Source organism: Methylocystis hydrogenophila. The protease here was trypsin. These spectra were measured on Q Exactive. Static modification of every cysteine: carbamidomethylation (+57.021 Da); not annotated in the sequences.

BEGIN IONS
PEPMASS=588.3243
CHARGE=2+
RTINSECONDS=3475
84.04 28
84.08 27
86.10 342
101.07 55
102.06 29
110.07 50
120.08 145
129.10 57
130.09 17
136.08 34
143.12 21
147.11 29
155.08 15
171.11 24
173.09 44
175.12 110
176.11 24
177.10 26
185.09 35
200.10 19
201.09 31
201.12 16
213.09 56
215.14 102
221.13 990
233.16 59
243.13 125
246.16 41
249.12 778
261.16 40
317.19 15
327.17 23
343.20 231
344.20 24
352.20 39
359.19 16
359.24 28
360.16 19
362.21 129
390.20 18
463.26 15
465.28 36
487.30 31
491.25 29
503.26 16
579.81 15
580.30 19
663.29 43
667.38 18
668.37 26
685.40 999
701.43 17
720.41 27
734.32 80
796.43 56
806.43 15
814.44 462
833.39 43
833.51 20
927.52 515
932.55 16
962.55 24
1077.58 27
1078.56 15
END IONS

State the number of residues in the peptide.
Residue count: 10.

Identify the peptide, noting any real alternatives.
TFIEPTQIAR (99%)

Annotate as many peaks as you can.
84.04  E-H2O immonium
86.10  L/I immonium
101.07  Q immonium
102.06  E immonium
120.08  F immonium
175.12  y1
221.13  a2
233.16  FI-CO internal
243.13  IE internal
246.16  y2
249.12  b2
261.16  FI internal
327.17  PTQ internal
343.20  y6^2
344.20  b3-H2O
359.24  y3
362.21  b3
390.20  FIE internal
463.26  a4
487.30  y4
491.25  b4
579.81  prec-NH3^2
668.37  y6-NH3
685.40  y6
796.43  y7-H2O
814.44  y7
927.52  y8
Probable second peptide in the scan: ITHLPTGIVVACQAER, 3+, precursor 588.99. Ions: b2 215.14, b3 352.20, b4 465.28, y4 503.26, y5 663.29, b7 720.41, y6 734.32, y7 833.39, b9 932.55